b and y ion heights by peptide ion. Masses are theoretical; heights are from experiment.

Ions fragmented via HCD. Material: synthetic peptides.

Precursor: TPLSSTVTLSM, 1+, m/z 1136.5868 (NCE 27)
pic 199.108 intensité 31 "b2"
pic 237.090 intensité 62 "y2"
pic 312.192 intensité 169 "b3"
pic 399.224 intensité 323 "b4"
pic 451.222 intensité 92 "y4"
pic 486.256 intensité 323 "b5"
pic 587.304 intensité 415 "b6"
pic 651.338 intensité 62 "y6"
pic 686.372 intensité 1000 "b7"
pic 787.420 intensité 723 "b8"
pic 825.402 intensité 46 "y8"
pic 900.504 intensité 631 "b9"
pic 987.536 intensité 277 "b10"
pic 1035.539 intensité 62 "y10"

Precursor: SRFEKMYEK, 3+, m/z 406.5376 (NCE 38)
pic 147.113 intensité 737 "y1"
pic 244.140 intensité 1000 "b2"
pic 276.155 intensité 368 "y2"
pic 324.677 intensité 26 "b5 2+"
pic 390.197 intensité 118 "b6 2+"
pic 391.209 intensité 382 "b3"
pic 439.219 intensité 421 "y3"
pic 520.251 intensité 869 "b4"
pic 536.250 intensité 26 "b8 2+"
pic 570.259 intensité 224 "y4"
pic 648.346 intensité 724 "b5"
pic 698.354 intensité 39 "y5"
pic 779.387 intensité 92 "b6"

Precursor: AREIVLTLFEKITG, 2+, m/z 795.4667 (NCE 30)
pic 177.087 intensité 30 "y2"
pic 228.146 intensité 10 "b2"
pic 290.171 intensité 30 "y3"
pic 357.188 intensité 20 "b3"
pic 392.240 intensité 30 "b7 2+"
pic 418.266 intensité 110 "y4"
pic 448.782 intensité 50 "b8 2+"
pic 470.272 intensité 30 "b4"
pic 522.316 intensité 50 "b9 2+"
pic 547.309 intensité 40 "y5"
pic 569.341 intensité 80 "b5"
pic 586.837 intensité 30 "b10 2+"
pic 650.885 intensité 60 "b11 2+"
pic 682.425 intensité 140 "b6"
pic 694.377 intensité 30 "y6"
pic 707.427 intensité 1000 "b12 2+"
pic 757.951 intensité 260 "b13 2+"
pic 783.472 intensité 180 "b7"
pic 896.556 intensité 390 "b8"
pic 1021.593 intensité 10 "y9"
pic 1043.625 intensité 360 "b9"
pic 1172.667 intensité 710 "b10"
pic 1300.762 intensité 170 "b11"

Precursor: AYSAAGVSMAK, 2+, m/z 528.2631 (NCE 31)
pic 147.113 intensité 110 "y1"
pic 218.150 intensité 60 "y2"
pic 235.108 intensité 370 "b2"
pic 322.140 intensité 140 "b3"
pic 332.178 intensité 10 "y7 2+"
pic 349.190 intensité 80 "y3"
pic 393.177 intensité 30 "b4"
pic 436.222 intensité 240 "y4"
pic 464.214 intensité 10 "b5"
pic 492.745 intensité 10 "y10 2+"
pic 535.291 intensité 60 "y5"
pic 592.312 intensité 400 "y6"
pic 663.349 intensité 490 "y7"
pic 734.387 intensité 270 "y8"
pic 821.419 intensité 1000 "y9"
pic 984.482 intensité 20 "y10"

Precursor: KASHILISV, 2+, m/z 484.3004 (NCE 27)
pic 118.086 intensité 150 "y1"
pic 205.118 intensité 1000 "y2"
pic 269.161 intensité 80 "b5 2+"
pic 318.202 intensité 120 "y3"
pic 325.703 intensité 470 "b6 2+"
pic 382.245 intensité 380 "b7 2+"
pic 424.230 intensité 110 "b4"
pic 425.761 intensité 370 "b8 2+"
pic 431.286 intensité 30 "y4"
pic 537.314 intensité 220 "b5"
pic 650.398 intensité 400 "b6"
pic 763.482 intensité 390 "b7"
pic 850.515 intensité 80 "b8"

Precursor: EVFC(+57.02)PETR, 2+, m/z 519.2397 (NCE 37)
pic 175.119 intensité 90 "y1"
pic 229.118 intensité 130 "b2"
pic 251.635 intensité 60 "y4 2+"
pic 276.167 intensité 350 "y2"
pic 331.650 intensité 40 "y5 2+"
pic 405.209 intensité 50 "y3"
pic 502.262 intensité 1000 "y4"
pic 662.293 intensité 320 "y5"
pic 809.361 intensité 500 "y6"
pic 908.429 intensité 10 "y7"

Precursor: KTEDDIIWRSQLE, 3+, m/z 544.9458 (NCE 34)
pic 148.060 intensité 1000 "y1"
pic 230.150 intensité 50 "b2"
pic 261.145 intensité 290 "y2"
pic 295.127 intensité 10 "b5 2+"
pic 359.193 intensité 50 "b3"
pic 466.253 intensité 20 "y7 2+"
pic 474.219 intensité 110 "b4"
pic 476.235 intensité 10 "y4"
pic 579.301 intensité 80 "b9 2+"
pic 589.246 intensité 480 "b5"
pic 622.817 intensité 80 "b10 2+"
pic 632.336 intensité 170 "y5"
pic 686.846 intensité 450 "b11 2+"
pic 702.330 intensité 580 "b6"
pic 743.388 intensité 70 "b12 2+"
pic 815.415 intensité 80 "b7"
pic 818.416 intensité 640 "y6"
pic 931.500 intensité 120 "y7"